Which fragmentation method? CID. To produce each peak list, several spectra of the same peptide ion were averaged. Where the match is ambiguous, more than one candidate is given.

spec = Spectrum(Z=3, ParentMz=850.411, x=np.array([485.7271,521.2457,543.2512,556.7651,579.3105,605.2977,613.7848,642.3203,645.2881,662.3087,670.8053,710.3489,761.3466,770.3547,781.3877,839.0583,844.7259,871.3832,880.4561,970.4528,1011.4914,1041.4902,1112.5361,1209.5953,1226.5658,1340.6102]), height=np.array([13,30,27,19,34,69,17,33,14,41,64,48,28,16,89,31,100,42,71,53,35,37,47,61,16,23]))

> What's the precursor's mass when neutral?
With 1.00728 as the proton mass, (m/z − 1.00728) × 3 = 2548.211 Da.

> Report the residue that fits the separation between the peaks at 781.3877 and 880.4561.
It works out to 99.0684, which fits valine (V) (residue mass 99.0684).

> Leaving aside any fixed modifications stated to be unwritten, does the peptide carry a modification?
No modification to report.

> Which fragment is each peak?
prec-NH3 3+ 844.73 | y7 781.39 | y8 880.46 | y11 2+ 605.30 | b13 2+ 670.81 | y11 1209.60 | b9 970.45 | y6 710.35 | b11 1112.54 | b8 871.38 | y12 2+ 662.31 | b10 1041.49 | y9 1011.49 | y5 579.31 | b5 642.32 | b10 2+ 521.25 | b15-NH3 2+ 761.35 | b4 543.25 | b13 1340.61 | b11 2+ 556.77 | b12 2+ 613.78 | b12 1226.57 | b9 2+ 485.73

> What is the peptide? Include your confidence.
EYHLVDGGVAANNPTMVAMSMLTK
Assignment confidence: almost certain, 98%
Other candidates: nothing close

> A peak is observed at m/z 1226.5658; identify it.
For m/z 1226.5658, the assignment is b12: the first 12 residues (EYHLVDGGVAAN), charge 1+.

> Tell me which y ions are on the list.
y5, y6, y7, y8, y9, y11 and y12.

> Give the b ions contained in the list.
b4, b5, b8, b9, b10, b11, b12 and b13.

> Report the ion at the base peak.
At m/z 844.7259 the ion is prec-NH3 3+, which denotes the whole peptide after loss of ammonia.